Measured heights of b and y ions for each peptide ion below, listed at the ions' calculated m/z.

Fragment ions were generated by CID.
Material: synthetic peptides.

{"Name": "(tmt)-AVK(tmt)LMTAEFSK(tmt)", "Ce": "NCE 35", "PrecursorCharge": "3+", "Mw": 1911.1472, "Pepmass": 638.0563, "mz": [610.376, 501.333, 551.857, 651.896, 587.375, 435.812, 725.431, 911.504, 463.308, 739.419, 810.456, 376.276, 379.270, 768.947, 806.481, 301.207, 400.276, 578.318, 756.947, 757.534, 870.618, 1042.544, 1155.628], "rel": [100, 21, 21, 21, 18, 15, 15, 15, 13, 13, 13, 10, 10, 10, 8, 5, 5, 5, 5, 5, 5, 5, 3], "label": ["y3", "b5^2+", "b6^2+", "b8^2+", "b7^2+", "b4^2+", "b9^2+", "y6", "y2", "y4", "y5", "y1", "b3^2+", "b10^2+", "y10^2+", "b1", "b2", "y8^2+", "y9^2+", "b3", "b4", "y7", "y8"]}

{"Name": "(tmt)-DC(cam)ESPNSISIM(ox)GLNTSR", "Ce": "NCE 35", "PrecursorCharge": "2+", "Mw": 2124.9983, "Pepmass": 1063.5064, "mz": [634.270, 721.302, 994.499, 1132.514, 1405.710, 1492.742], "rel": [100, 67, 67, 67, 67, 67], "label": ["b3", "b4", "y9", "b8", "y13", "y14"]}

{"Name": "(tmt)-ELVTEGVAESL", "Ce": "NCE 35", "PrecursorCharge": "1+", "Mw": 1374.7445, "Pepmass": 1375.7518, "mz": [957.545, 1157.625, 1028.583, 858.477, 801.456, 1244.657, 571.365, 472.297, 672.413, 805.394], "rel": [100, 94, 76, 60, 47, 43, 37, 20, 14, 2], "label": ["b7", "b9", "b8", "b6", "b5", "b10", "b3", "b2", "b4", "y8"]}

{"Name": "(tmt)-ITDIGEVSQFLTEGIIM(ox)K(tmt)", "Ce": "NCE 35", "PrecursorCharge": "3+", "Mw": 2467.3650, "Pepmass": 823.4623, "mz": [806.501, 376.276, 636.395, 523.311, 749.479, 957.545, 756.421, 858.477, 712.905, 729.434, 343.254, 648.875, 935.543, 1172.636, 575.341, 672.413, 1036.591, 1432.788, 518.799, 559.329, 955.529, 1044.578, 1319.704, 375.243, 403.754, 444.302, 468.275, 870.476, 898.987, 1013.042, 1063.566, 1149.675], "rel": [100, 71, 71, 53, 32, 29, 26, 26, 21, 18, 15, 15, 15, 15, 12, 12, 12, 12, 9, 9, 9, 9, 9, 6, 6, 6, 6, 6, 6, 6, 6, 6], "label": ["y5", "y1", "y3", "y2", "y4", "b7", "y11^2+", "b6", "y10^2+", "b5", "b1", "y9^2+", "y6", "b9", "y8^2+", "b4", "y7", "b11", "y7^2+", "b3", "y15^2+", "b8", "b10", "y4^2+", "y5^2+", "b2", "y6^2+", "y13^2+", "y14^2+", "y16^2+", "y17^2+", "y8"]}

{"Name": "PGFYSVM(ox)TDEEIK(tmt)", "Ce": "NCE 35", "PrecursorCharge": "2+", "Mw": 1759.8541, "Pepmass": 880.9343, "mz": [1110.555, 963.520, 376.276, 747.445, 1296.655, 489.360, 862.472, 618.402, 1209.623, 1014.424, 465.213, 302.150, 1385.593, 552.245, 730.363, 605.315, 651.314, 798.349, 803.897, 1272.509, 1459.719, 1606.787, 832.408, 1143.466, 648.831, 899.397], "rel": [100, 96, 84, 72, 56, 52, 52, 36, 36, 28, 24, 20, 20, 16, 16, 12, 12, 12, 12, 12, 12, 12, 8, 8, 4, 4], "label": ["y7", "y6", "y1", "y4", "y9", "y2", "y5", "y3", "y8", "b9", "b4", "b3", "b12", "b5", "y10^2+", "y8^2+", "b6", "b7", "y11^2+", "b11", "y10", "y11", "y12^2+", "b10", "y9^2+", "b8"]}

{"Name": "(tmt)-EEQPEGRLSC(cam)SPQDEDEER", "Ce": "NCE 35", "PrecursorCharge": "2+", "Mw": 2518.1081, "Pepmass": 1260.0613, "mz": [1842.849, 677.274, 1173.005, 1080.958, 433.204, 842.409, 921.928, 1677.713, 548.231, 1016.437, 1043.963, 1017.412, 1104.444, 616.314, 1351.507, 1464.591, 1502.711, 1168.616, 488.255, 1055.532, 1599.763, 1971.892, 792.301, 810.850, 839.360, 899.431, 1108.484, 1264.475, 1727.822, 1903.809, 903.882, 952.408, 986.449, 1415.679], "rel": [100, 46, 36, 29, 20, 19, 17, 14, 11, 11, 11, 10, 10, 9, 9, 9, 9, 8, 6, 5, 5, 5, 3, 2, 2, 2, 2, 2, 2, 2, 1, 1, 1, 1], "label": ["b14", "y5", "b18^2+", "y18^2+", "y3", "b5", "b14^2+", "y14", "y4", "y17^2+", "b16^2+", "y8", "y9", "b3", "y11", "y12", "b11", "b8", "b2", "b7", "b12", "b15", "y6", "y13^2+", "y14^2+", "b6", "b17^2+", "y10", "b13", "y16", "y15^2+", "y16^2+", "b15^2+", "b10"]}

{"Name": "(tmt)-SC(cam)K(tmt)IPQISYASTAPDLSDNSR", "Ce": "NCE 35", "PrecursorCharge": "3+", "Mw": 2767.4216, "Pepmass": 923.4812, "mz": [903.417, 803.955, 643.389, 686.905, 691.337, 847.471, 1039.553, 768.436, 586.847, 1162.533, 947.575, 974.454, 474.291, 1233.571, 1197.125, 1483.666, 1075.501, 376.194, 897.995, 1396.634, 933.513, 834.491, 1821.861, 417.749, 806.364, 911.434, 578.253, 1297.662, 1285.770, 1596.750, 403.686, 522.817, 1146.605, 1172.686, 452.212, 491.221, 1139.611, 1372.802, 1606.903, 317.202, 698.821, 798.879, 862.908, 1724.809], "rel": [100, 77, 51, 37, 37, 37, 37, 34, 32, 29, 28, 24, 21, 21, 18, 18, 14, 13, 12, 10, 9, 8, 8, 7, 7, 7, 5, 5, 4, 4, 3, 3, 3, 3, 2, 2, 2, 2, 2, 1, 1, 1, 1, 1], "label": ["y8", "b10^2+", "b7^2+", "b8^2+", "y6", "b11^2+", "b15^2+", "b9^2+", "b6^2+", "y11", "b4", "y9", "b4^2+", "y12", "b18^2+", "y14", "y10", "y3", "b12^2+", "y13", "b13^2+", "b3", "y17", "b3^2+", "y7", "y17^2+", "y5", "b20^2+", "b7", "y15", "y7^2+", "b5^2+", "y19^2+", "b6", "y8^2+", "y4", "b17^2+", "b8", "b10", "b1", "y13^2+", "y15^2+", "y16^2+", "y16"]}

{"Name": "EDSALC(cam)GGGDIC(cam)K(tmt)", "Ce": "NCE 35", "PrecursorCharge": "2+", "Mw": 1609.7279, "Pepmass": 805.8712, "mz": [536.306, 935.482, 1095.512, 649.390, 733.282, 604.802, 376.276, 741.350, 821.439, 878.460, 764.417, 548.260, 676.261, 1075.436, 683.836, 790.304, 962.352, 1208.596, 516.230, 640.320, 1235.467, 403.146, 847.325, 332.109], "rel": [100, 47, 38, 25, 19, 16, 14, 14, 13, 12, 11, 10, 10, 8, 7, 7, 7, 7, 6, 6, 6, 3, 2, 1], "label": ["y2", "y7", "y8", "y3", "b7", "y9^2+", "y1", "y12^2+", "y5", "y6", "y4", "y8^2+", "b6", "b11", "y11^2+", "b8", "b10", "y9", "b5", "y10^2+", "b12", "b4", "b9", "b3"]}